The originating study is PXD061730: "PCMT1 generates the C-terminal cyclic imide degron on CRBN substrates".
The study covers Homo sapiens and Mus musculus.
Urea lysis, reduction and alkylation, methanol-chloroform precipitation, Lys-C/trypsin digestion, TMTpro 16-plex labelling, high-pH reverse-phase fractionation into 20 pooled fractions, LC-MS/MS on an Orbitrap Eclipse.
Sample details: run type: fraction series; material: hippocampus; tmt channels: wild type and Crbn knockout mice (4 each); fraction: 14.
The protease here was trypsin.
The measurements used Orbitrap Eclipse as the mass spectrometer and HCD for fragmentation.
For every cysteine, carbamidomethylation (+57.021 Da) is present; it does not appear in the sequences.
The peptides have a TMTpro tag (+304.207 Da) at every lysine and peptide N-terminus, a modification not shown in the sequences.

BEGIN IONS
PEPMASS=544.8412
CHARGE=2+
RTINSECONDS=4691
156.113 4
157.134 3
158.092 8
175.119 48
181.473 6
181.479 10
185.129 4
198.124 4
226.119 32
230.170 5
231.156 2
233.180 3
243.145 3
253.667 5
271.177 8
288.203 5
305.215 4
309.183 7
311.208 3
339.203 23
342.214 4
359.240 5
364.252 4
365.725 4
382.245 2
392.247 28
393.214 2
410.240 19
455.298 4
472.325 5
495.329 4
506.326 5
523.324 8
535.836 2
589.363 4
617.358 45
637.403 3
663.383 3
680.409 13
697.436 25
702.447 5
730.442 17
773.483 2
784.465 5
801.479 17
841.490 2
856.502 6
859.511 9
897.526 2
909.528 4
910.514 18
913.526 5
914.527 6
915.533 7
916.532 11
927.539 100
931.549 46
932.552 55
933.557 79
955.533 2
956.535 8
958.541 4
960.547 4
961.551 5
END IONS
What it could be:
- SPQLALR: 99%
PTMs: only the fixed ones
Elemental formula: C42[13C]7H86N12[15N]2O13
Error: +0.4 ppm
Source protein: UBX domain-containing protein 6 (Ubxn6, Q99PL6)
Residues: 36-42
Organism: Mus musculus
Neutral mass: 1087.668 Da
Ions assigned: 158.092 is y1-NH3+; 175.119 is y1+; 271.177 is y2-NH3+; 288.203 is y2+; 305.215 is whole tag; 339.203 is PQL internal; 342.214 is y3-NH3+; 359.240 is y3+; 364.252 is a1+; 392.247 is b1+; 410.240 is PQLA internal; 455.298 is y4-NH3+; 472.325 is y4+; 523.324 is PQLAL internal; 535.836 is precursor-H2O++; 589.363 is a3+; 617.358 is b3+; 680.409 is y6-NH3+; 697.436 is y6+; 702.447 is a4+; 730.442 is b4+; 773.483 is a5+; 801.479 is b5+